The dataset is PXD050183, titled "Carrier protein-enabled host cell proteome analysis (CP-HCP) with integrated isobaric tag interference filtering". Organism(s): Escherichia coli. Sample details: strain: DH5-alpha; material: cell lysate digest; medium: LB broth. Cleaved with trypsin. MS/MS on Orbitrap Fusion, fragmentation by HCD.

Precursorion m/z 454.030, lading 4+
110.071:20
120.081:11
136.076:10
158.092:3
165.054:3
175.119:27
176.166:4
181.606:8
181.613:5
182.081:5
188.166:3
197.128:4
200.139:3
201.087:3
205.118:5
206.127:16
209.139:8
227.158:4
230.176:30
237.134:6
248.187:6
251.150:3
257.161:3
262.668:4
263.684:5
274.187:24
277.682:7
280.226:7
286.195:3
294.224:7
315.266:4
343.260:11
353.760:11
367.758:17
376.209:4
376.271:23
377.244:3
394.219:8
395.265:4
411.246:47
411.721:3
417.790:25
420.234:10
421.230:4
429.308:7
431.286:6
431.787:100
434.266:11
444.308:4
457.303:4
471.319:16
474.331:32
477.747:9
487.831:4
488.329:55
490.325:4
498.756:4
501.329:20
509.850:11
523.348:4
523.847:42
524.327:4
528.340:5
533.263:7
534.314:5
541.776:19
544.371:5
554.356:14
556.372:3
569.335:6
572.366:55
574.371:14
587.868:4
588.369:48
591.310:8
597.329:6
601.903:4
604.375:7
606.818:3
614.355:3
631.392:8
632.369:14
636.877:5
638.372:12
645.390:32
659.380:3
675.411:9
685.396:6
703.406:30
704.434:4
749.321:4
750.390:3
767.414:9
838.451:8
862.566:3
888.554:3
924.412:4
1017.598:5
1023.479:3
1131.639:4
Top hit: [TMT6plex]-K[TMT6plex]FQLAENIHVR (confidence 99%)
Modified residues: a TMT 6/10/11-plex tag on the N-terminus and a TMT 6/10/11-plex tag on K1
Calculated mass: 1812.0776 Da
Explained intensity: 46%
Bonds covered: 9 of 10
From protein: Small heat shock protein IbpA (ibpA, P0C055)
Species: Escherichia coli
Observed mass: 1812.091 Da
Stretches of unproven order: K1-F2
Labelled peaks:
  175.119 y1
  274.187 y2
  411.246 y3
  206.127 y3++
  524.327 y4
  262.668 y4++
  638.372 y5
  767.414 y6
  838.451 y7
  367.758 b2++
  862.566 b3
  431.787 b3++
  488.329 b4++
  523.847 b5++
  588.369 b6++
  645.390 b7++
  158.092 y1-NH3
  257.161 y2-NH3
  394.219 y3-NH3
  750.390 y6-NH3
  636.877 b7-NH3++
  201.087 internal AE
  209.139 internal HV-CO
  237.134 internal HV
  251.150 internal IH
  110.071 immonium H
  120.081 immonium F